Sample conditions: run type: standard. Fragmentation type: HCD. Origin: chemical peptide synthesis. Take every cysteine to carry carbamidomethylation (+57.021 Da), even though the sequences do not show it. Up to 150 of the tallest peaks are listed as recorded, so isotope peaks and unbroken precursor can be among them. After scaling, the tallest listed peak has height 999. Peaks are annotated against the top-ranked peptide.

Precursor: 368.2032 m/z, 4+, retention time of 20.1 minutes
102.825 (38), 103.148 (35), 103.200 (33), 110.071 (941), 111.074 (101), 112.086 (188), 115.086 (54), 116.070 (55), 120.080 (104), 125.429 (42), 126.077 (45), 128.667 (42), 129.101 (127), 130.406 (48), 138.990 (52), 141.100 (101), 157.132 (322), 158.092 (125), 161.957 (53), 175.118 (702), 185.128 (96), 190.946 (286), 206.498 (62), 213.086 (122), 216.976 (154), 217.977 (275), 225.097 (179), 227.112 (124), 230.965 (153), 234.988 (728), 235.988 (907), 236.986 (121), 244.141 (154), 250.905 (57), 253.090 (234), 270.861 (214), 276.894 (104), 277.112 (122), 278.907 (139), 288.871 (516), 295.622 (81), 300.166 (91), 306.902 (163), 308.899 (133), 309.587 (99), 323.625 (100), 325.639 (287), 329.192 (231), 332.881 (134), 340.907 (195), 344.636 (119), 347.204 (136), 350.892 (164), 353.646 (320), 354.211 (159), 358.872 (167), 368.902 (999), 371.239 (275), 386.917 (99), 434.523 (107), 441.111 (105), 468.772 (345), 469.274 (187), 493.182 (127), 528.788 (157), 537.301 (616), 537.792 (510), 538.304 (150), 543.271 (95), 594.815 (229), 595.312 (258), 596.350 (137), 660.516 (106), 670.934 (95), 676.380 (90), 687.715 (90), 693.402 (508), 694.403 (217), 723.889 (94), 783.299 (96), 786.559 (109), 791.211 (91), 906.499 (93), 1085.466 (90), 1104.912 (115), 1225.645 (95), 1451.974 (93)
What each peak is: 110.071 immonium H, 111.074 immonium H 13C, 112.086 immonium R-NH3, 157.132 a2, 158.092 y1-NH3, 175.118 y1, 185.128 b2, 347.204 y6++, 354.211 y3-NH3, 371.239 y3, 468.772 y8++, 469.274 y8++ 13C, 528.788 y9-NH3++, 537.301 y9++, 594.815 y10++, 595.312 y10++ 13C, 596.350 y5, 676.380 y6-NH3, 693.402 y6, 694.403 y6 13C
Rank 1: LAPDHSRPPQPVR
ID confidence: 99%
Elemental formula: C64H104N22O18
Theoretical neutral mass: 1468.7899 Da
Share of listed intensity explained: 34%
Observed mass: 1468.784 Da
Stretches of unproven order: L1-A2, S6-R7, P9-Q10, P11-V12